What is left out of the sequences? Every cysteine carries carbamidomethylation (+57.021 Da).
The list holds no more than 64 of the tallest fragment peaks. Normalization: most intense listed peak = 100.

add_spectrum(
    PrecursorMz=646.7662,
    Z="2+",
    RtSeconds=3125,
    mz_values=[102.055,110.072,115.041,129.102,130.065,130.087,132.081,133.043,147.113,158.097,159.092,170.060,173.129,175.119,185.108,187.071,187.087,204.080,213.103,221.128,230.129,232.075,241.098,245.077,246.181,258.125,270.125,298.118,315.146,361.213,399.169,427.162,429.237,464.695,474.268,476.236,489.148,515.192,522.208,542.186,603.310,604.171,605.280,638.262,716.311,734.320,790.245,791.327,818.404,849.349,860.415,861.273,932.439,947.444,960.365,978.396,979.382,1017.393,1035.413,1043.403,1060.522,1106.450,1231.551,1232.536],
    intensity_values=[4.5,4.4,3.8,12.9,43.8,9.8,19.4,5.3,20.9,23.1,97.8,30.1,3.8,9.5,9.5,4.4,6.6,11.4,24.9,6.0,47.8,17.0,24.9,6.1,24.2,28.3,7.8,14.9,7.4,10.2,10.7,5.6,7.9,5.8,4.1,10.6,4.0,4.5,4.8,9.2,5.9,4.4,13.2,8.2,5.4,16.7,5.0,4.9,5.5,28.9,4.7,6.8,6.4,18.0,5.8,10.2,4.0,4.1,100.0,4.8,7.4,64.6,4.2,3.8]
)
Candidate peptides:
  WAGEDEEDDVK (prob. 0.99)
Molecular formula: C54H77N13O24
Monoisotopic mass: 1291.5204 Da
Share of listed intensity explained: 57%
Source protein: Eukaryotic translation initiation factor 3 subunit J (EIF3J, Q5ZKA4)
Position in protein: 33-43
Species: Gallus gallus
Order not shown by the fragments: none
Peaks accounted for: y1+ +K at 147.11 | y2+ +V at 246.18 | y3+ +D at 361.21 | y4+ +D at 476.24 | y5+ +E at 605.28 | y6+ +E at 734.32 | y7+ +D at 849.35 | y8+ +E at 978.40 | y9+ +G at 1035.41 | y10+ +A at 1106.45 | b2+ +WA at 258.13 | b3+ +G at 315.15 | y1-H2O+ at 129.10 | y1-NH3+ at 130.09 | y6-H2O+ at 716.31 | y9-H2O+ at 1017.39 | a2+ at 230.13 | prec-NH3++ at 638.26 | int(GE) at 187.07 | int(ED) at 245.08 | int(DEED) at 489.15 | imm. E at 102.06 | imm. W at 159.09

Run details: The sample: organism: Gallus gallus; fraction: high-pH fraction 7. Proteolysis was carried out with trypsin. Fragment spectra were generated by HCD and measured on Q Exactive.